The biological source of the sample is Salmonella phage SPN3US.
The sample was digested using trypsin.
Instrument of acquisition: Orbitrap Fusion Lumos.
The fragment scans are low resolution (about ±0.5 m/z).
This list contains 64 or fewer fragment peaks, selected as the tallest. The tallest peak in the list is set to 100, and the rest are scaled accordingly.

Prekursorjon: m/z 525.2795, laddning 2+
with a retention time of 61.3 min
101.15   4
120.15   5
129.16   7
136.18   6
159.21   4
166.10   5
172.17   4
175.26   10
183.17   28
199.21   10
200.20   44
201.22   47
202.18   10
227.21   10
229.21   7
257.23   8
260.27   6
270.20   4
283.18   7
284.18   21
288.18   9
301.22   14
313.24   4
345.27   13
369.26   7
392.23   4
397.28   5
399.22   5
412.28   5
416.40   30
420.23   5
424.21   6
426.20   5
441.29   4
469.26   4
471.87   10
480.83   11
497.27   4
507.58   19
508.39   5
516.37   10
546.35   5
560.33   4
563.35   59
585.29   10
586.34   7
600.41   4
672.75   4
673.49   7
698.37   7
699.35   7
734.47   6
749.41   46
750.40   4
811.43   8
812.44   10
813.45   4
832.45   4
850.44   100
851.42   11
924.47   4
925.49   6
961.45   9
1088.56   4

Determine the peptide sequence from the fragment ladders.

Since the precursor at m/z 525.2795 has charge 2+, its neutral mass is 1048.544 Da.

y series (read from the C-terminus; start 19.018, water plus a proton):
y1 175.26: +156.24 = R
y2 288.18: +112.92 = L/I
y3 345.27: +57.09 = G
y4 416.40: +71.13 = A
y5 563.35: +146.95 = F
y6 749.41: +186.06 = W
y7 850.44: +101.03 = T
Last y ion to whole peptide (MH+): 199.11 = possibly A + K/Q (order not shown)

b ions read from the N-terminal end; the starting point is a proton (1.007):
b2 200.20: +199.19 = possibly A + K/Q (order not shown)
b3 301.22: +101.02 = T

The steps fix [199.19 Da]TWFAGLR, where a mass stands for residues that they leave open. L stands for leucine or isoleucine, which have the same mass.

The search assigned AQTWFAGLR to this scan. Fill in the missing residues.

AQ accounts for the 199.19 gap (calc. 199.096).
Its calculated mass is 1048.545 Da, and the precursor gives 1048.544.

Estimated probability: 99%
Peak annotations: 120.15 imm F; 159.21 imm W; 172.17 a2; 175.26 y1; 183.17 b2-NH3; 200.20 b2; 270.20 y2-H2O; 283.18 b3-H2O; 284.18 b3-NH3; 288.18 y2; 301.22 b3; 345.27 y3; 399.22 y4-NH3; 416.40 y4; 469.26 b4-H2O; 480.83 y8-H2O(2+); 516.37 parent-H2O(2+); 546.35 y5-NH3; 563.35 y5; 734.47 a7; 749.41 y6; 750.40 y6 iso1; 832.45 y7-H2O; 850.44 y7; 851.42 y7 iso1; 961.45 y8-NH3